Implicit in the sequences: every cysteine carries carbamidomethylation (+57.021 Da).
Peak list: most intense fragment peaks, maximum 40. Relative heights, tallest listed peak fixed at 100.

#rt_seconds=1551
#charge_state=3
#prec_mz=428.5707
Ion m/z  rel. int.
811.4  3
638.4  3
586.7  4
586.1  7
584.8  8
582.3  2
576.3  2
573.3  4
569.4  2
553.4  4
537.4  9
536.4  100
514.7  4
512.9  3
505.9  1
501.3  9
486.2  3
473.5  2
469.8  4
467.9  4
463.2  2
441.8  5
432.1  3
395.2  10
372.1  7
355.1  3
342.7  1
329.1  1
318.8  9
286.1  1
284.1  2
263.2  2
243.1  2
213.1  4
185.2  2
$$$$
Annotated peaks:
a2 185.2
y10++ or b10++ 536.4
b11++ 584.8
Peptide matches: {"LVTSRSGWALPP": "99%"}
Theoretical neutral mass: 1282.7034 Da
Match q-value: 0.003
Precursor neutral mass: 1282.690 Da

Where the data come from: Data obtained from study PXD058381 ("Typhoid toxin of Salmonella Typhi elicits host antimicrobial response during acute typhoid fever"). The sample comes from Homo sapiens. Plasma immunodepleted of 14 abundant proteins (MARS-14), acetone precipitated, S-Trap trypsin digestion; nanoLC (125 min gradient, C18) on Orbitrap Elite, label-free quantification with MaxQuant. Sample conditions: material: blood plasma, immunodepleted of 14 abundant proteins. Peptides were produced with trypsin as the protease. Spectra from LTQ Orbitrap Elite, fragmentation method CID. Fragment m/z values are accurate only to about 0.5.